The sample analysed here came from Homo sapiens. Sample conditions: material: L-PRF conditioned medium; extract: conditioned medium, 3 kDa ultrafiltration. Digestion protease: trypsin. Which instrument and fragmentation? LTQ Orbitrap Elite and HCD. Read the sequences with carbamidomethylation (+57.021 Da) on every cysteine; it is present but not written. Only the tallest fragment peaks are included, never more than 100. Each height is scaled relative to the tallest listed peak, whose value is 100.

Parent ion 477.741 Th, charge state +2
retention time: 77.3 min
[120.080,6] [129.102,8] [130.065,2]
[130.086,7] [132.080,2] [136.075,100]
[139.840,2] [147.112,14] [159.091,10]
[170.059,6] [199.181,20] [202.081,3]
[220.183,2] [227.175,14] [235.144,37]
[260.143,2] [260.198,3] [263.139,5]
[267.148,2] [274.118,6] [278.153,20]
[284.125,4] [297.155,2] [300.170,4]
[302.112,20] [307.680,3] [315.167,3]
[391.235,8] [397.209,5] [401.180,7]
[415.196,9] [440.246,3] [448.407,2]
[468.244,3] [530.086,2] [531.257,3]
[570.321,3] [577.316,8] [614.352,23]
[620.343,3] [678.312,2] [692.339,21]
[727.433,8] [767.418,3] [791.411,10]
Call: YVDWIMK 99%
PTMs: none | Formula: C46H67N9O11S | Intensity explained: 69% | Backbone bonds with an ion: 6 of 6 | Protein: Complement C1s subcomponent (C1S, P09871) | Location: 671-677 | Organism: Homo sapiens | Order not shown by the fragments: none
Assigned peaks:
* 129.102 = y_1-H2O
* 130.086 = y_1-NH3
* 136.075 = immonium Y
* 147.112 = y_1
* 159.091 = immonium W
* 235.144 = a_2
* 260.143 = y_2-H2O
* 263.139 = b_2
* 274.118 = int(DW-CO)
* 278.153 = y_2
* 300.170 = int(WI)
* 302.112 = int(DW)
* 391.235 = y_3
* 401.180 = int(VDW)
* 415.196 = int(DWI)
* 577.316 = y_4
* 692.339 = y_5
* 791.411 = y_6